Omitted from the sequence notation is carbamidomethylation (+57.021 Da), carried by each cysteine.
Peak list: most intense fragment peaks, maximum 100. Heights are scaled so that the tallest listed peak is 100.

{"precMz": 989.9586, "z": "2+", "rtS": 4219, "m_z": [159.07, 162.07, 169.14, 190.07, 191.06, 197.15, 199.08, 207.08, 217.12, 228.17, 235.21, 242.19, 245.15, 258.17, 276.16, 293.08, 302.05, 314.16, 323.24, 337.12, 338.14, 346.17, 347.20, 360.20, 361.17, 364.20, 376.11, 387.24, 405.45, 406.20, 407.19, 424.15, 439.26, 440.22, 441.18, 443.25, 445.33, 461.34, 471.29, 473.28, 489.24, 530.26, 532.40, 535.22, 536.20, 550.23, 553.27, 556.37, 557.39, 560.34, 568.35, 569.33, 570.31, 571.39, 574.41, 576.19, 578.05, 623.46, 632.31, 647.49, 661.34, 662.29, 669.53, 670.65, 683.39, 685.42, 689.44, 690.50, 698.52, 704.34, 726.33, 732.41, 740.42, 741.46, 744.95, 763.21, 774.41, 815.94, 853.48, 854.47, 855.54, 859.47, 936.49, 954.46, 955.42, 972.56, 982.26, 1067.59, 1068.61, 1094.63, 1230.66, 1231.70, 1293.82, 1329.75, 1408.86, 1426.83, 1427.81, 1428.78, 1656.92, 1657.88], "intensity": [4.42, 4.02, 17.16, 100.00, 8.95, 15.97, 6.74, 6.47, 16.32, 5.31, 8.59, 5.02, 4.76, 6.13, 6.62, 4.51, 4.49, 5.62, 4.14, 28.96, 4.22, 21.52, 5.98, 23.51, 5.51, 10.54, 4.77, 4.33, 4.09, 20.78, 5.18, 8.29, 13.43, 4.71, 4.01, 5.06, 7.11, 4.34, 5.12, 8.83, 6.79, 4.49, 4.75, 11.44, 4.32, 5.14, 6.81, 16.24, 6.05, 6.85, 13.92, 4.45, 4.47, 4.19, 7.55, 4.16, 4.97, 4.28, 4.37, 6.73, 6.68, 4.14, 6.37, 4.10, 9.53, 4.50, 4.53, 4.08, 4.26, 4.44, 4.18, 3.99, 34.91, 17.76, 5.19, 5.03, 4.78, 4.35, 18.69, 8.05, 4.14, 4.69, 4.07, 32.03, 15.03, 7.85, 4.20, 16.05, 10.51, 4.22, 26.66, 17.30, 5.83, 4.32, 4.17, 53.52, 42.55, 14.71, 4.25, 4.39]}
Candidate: (ac)-M(ox)FSEPVYLTIGDEYEK - 99%
Formula: C90H131N17O31S
Mass error: +5.5 ppm
Cleavages seen: 14 of 15
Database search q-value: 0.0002
From protein: Cilia-and flagella-associated protein 96 (Tb11.01.4030, Q382W0)
Taxon: Trypanosoma brucei
Interpreted peaks:
- 162.07: a1
- 190.07: b1
- 258.17: y2-H2O
- 276.16: y2
- 337.12: b2
- 406.20: b3-H2O
- 424.15: b3
- 439.26: y3
- 440.22: y3 13C
- 535.22: b4-H2O
- 550.23: y4-H2O
- 553.27: b4
- 568.35: y4
- 569.33: y4 13C
- 632.31: b5-H2O
- 683.39: y5
- 740.42: y6
- 741.46: y6 13C
- 853.48: y7
- 854.47: y7 13C
- 936.49: y8-H2O
- 954.46: y8
- 955.42: y8 13C
- 1067.59: y9
- 1068.61: y9 13C
- 1230.66: y10
- 1231.70: y10 13C
- 1329.75: y11
- 1408.86: y12-H2O
- 1426.83: y12
- 1427.81: y12 13C

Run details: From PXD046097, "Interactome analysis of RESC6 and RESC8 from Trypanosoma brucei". The sample is from Trypanosoma brucei. The study asks how the organizer protein RESC14 shapes protein interactions within the RNA editing substrate binding complex in Trypanosoma brucei mitochondria. RESC6 and RESC8 were TurboID-tagged in a RESC14 RNAi background, biotinylated mitochondrial proteins were pulled down with streptavidin, and the parental 29-13 cells served as the negative control. Conditions of this sample: strain: procyclic form 29-13; material: mitochondrial extract; extract: streptavidin pulldown of biotinylated proteins; genotype: RESC8-TurboID, RESC14 RNAi. Digest: trypsin. Instrument: Orbitrap Fusion Lumos, HCD. Expect fragment mass errors of up to 0.5 m/z.